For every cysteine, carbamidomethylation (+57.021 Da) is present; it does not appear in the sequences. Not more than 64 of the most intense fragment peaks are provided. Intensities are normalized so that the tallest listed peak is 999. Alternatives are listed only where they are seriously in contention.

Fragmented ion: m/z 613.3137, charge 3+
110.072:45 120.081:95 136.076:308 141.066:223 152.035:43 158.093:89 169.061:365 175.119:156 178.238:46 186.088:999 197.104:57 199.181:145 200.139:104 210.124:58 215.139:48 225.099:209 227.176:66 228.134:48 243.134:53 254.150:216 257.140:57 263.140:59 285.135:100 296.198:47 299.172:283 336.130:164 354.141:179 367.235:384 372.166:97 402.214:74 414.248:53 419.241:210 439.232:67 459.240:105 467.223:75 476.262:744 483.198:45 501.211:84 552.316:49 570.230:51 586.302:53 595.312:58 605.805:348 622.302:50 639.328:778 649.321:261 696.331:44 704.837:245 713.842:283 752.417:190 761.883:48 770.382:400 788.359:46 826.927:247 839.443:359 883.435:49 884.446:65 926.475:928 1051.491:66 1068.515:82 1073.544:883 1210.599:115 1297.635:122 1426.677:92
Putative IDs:
1. ANLIESHFSSLYGPFR - 0.99
Modifications: none
Formula: C85H124N22O24
Theoretical neutral mass: 1836.9159 Da
Precursor error: +1.8 ppm
Explained intensity: 86%
Bond coverage: 13 of 15
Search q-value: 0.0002
Observed mass: 1836.919 Da
Fragment annotation: 186.088 [b2]; 926.475 [y8]; 1073.544 [y9]; 639.328 [y5]; 476.262 [y4]; 770.382 [y13²⁺]; 169.061 [b2-NH3]; 839.443 [y7]; 605.805 [y10²⁺]; 136.076 [immonium Y]; 299.172 [b3]; 713.842 [y12²⁺]; 649.321 [y11²⁺]; 826.927 [y14²⁺]; 704.837 [y12-H2O²⁺]; 419.241 [y3]; 225.099 [int(SH)]; 752.417 [y6]; 354.141 [int(ESH)]; 336.130 [int(ESH-H2O)]; 175.119 [y1]; 199.181 [int(LI-CO)]; 1297.635 [y11]; 1210.599 [y10]; 459.240 [y4-NH3]; 200.139 [int(NL-CO)]; 285.135 [int(HF)]; 372.166 [int(SHF)]; 120.081 [immonium F]; 1426.677 [y12]; 158.093 [a2]; 501.211 [int(ESHF)]; 1068.515 [b10-H2O]; 467.223 [int(IESH)]; 402.214 [y3-NH3]; 227.176 [int(LI)]; 210.124 [y3²⁺]; 257.140 [int(HF-CO)]; 197.104 [int(SH-CO)]; 243.134 [int(IE)]; 622.302 [y5-NH3]; 228.134 [int(NL)]; 215.139 [int(IE-CO)]; 110.072 [immonium H]

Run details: Taxon: Moorella thermoacetica ATCC 39073. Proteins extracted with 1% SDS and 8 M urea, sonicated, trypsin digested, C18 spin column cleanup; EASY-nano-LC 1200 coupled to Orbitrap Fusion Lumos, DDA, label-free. Conditions of this sample: strain: ATCC 39073. Digestion of the proteins employed trypsin. Tandem mass spectra were obtained on Orbitrap Fusion Lumos by means of HCD fragmentation.